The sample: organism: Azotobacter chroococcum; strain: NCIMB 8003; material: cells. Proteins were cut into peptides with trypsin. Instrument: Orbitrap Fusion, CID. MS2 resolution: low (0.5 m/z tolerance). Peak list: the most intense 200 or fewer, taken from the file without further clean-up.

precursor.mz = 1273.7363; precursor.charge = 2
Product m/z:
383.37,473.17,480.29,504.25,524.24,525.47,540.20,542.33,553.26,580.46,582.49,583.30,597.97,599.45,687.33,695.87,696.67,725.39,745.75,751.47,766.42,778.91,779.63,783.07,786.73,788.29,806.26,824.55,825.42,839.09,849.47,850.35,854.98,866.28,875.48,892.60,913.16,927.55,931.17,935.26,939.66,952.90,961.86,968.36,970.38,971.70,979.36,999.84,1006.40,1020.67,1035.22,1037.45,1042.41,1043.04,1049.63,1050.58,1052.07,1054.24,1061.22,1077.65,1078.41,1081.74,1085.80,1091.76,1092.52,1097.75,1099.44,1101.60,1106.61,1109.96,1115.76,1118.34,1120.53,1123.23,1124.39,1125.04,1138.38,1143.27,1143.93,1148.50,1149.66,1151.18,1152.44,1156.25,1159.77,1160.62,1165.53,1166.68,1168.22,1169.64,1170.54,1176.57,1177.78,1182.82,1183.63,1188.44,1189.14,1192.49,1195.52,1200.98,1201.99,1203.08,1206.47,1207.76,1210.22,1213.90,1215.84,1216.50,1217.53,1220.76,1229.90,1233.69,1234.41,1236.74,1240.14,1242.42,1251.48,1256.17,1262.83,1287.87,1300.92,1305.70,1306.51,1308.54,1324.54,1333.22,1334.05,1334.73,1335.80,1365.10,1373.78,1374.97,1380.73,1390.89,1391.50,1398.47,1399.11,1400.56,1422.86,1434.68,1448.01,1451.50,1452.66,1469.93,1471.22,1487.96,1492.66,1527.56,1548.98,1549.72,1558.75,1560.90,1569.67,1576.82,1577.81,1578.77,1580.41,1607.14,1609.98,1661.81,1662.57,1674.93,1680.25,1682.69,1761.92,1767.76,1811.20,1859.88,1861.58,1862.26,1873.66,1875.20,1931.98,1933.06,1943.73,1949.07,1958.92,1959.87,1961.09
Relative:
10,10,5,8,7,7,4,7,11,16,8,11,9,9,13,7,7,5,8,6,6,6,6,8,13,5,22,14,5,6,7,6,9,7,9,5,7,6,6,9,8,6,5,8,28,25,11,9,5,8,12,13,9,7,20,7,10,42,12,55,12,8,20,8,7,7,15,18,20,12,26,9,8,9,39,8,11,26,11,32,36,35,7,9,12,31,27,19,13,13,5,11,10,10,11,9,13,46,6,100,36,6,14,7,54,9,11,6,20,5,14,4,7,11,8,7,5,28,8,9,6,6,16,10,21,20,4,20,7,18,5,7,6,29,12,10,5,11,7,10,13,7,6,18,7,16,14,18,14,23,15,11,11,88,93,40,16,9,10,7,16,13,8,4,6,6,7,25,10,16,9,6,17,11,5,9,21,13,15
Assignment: AVEAPLRQIVANAGGEPSVVVDKVK
Confidence: high
Other possibilities: n/a
Theoretical neutral mass: 2545.4228 Da; Precursor mass error: +13.8 ppm; Cleavages seen: 9 of 24; Order not shown by the fragments: A1-E3, A4-V10, N12-G15, P17-V19, V21-K23
Peak assignments: 553.26 a6, 687.33 y6, 970.38 y9, 1049.63 a10, 1077.65 b10, 1099.44 y10, 1120.53 a11, 1124.39 y22(2+), 1148.50 b11, 1151.18 b23(2+), 1195.52 y12-H2O, 1200.98 b24(2+), 1305.70 a13, 1373.78 b14-NH3, 1380.73 y14-H2O, 1398.47 y14, 1558.75 b16-H2O, 1576.82 b16, 1577.81 b16 M+1, 1859.88 b19, 1958.92 b20, 1959.87 b20 M+1